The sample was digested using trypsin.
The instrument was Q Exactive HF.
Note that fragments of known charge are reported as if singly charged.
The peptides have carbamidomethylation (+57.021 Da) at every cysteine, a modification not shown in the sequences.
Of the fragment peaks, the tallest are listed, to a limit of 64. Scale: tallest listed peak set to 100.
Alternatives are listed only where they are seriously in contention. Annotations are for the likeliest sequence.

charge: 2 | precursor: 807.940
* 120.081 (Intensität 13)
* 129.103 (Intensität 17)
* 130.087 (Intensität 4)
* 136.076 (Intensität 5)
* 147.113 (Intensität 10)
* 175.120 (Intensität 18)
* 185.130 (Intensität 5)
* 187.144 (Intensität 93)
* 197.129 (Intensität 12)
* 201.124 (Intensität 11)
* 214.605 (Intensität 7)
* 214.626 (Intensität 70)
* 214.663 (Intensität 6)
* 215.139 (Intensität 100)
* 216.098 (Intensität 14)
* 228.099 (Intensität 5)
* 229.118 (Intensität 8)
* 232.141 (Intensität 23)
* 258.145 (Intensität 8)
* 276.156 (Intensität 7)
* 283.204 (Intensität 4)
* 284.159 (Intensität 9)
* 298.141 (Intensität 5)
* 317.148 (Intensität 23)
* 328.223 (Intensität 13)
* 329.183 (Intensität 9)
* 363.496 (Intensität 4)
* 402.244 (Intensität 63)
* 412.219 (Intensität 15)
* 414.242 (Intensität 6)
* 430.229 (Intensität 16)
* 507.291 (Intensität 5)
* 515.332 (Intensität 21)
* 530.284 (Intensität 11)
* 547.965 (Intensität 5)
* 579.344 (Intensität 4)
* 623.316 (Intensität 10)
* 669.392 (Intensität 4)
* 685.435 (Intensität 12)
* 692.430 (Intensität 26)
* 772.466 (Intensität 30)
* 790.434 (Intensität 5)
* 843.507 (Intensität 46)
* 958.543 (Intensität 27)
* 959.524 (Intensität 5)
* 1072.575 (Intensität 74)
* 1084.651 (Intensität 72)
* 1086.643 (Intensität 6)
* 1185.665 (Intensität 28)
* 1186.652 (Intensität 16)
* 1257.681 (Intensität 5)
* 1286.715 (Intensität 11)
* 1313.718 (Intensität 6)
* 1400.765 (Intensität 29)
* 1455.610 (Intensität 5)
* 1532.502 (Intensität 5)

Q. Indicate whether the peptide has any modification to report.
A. The answer is no.

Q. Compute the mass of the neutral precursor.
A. First m/z − 1.00728, then × 2: 1613.865 Da.

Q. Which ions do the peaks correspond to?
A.
175.12 y1
185.13 int(AL)
187.14 a2
197.13 b2-18
215.14 b2
216.10 int(SGA)
232.14 y2
258.15 int(SGL)
284.16 b3-18
317.15 int(TSGA)
329.18 int(SGAL)
402.24 y4
412.22 b5-18
430.23 b5
515.33 y5
685.44 y7
772.47 y8
843.51 y9
958.54 y10
1072.58 y11
1185.67 y12
1313.72 y14
1400.77 y15

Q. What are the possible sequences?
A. ITSGALNDASGLIGLGR
Confidence: confident, 99%
Other contenders: none close

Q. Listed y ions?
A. y1, y2, y4, y5, y7, y8, y9, y10, y11, y12, y14 and y15.

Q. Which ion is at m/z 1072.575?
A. m/z 1072.575 is labelled y11, which refers to the last 11 residues (NDASGLIGLGR), charge 1+.

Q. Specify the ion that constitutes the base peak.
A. m/z 215.139 = b2; the first 2 residues (IT), charge 1+.